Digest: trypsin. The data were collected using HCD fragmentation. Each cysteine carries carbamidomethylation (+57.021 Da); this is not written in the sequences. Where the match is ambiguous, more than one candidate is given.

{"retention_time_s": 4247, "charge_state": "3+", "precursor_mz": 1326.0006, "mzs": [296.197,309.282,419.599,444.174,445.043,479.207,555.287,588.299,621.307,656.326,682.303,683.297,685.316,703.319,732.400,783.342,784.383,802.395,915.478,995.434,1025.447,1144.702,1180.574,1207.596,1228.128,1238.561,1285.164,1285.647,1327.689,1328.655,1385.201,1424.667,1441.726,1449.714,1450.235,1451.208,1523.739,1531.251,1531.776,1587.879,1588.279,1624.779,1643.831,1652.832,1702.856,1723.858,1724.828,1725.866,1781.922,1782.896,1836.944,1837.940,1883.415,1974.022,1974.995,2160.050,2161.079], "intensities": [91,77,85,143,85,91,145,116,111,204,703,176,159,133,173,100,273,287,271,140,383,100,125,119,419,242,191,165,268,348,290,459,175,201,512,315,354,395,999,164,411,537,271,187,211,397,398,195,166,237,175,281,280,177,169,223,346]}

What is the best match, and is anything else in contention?
  IVDSGTTQLYEISNPVVGEHLVTVVSNVQNTPCSYR (99%)

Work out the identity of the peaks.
{"296.197": "PVV internal", "555.287": "b6-H2O", "656.326": "b7-H2O", "682.303": "y5", "783.342": "y6", "784.383": "b8-H2O", "802.395": "b8", "915.478": "b9", "1025.447": "y8", "1207.596": "b11", "1228.128": "y22++", "1238.561": "y10", "1285.164": "y23++", "1328.655": "y24++", "1385.201": "y25++", "1424.667": "y12", "1449.714": "y26++", "1523.739": "y13", "1531.251": "y27++", "1531.776": "b29-NH3++", "1624.779": "y14", "1723.858": "y15", "1836.944": "y16", "1837.940": "y16 13C", "1974.022": "y17", "2160.050": "y19"}

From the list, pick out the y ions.
y5, y6, y8, y10, y12, y13, y14, y15, y16, y17, y19, y22, y23, y24, y25, y26 and y27.